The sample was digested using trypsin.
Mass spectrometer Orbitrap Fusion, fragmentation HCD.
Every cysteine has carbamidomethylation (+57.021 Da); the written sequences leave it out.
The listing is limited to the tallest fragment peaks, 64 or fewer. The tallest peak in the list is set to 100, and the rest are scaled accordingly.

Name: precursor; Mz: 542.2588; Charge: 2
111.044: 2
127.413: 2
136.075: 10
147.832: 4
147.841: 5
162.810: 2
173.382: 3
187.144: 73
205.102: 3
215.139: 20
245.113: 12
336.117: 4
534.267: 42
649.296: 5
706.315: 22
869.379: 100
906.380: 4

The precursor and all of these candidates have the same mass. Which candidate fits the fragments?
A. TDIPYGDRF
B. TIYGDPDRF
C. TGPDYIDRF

B

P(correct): 99%
Fragment matches:
136.075  immonium Y
187.144  a2
215.139  b2
336.117  YGD internal
534.267  y4
649.296  y5
706.315  y6
869.379  y7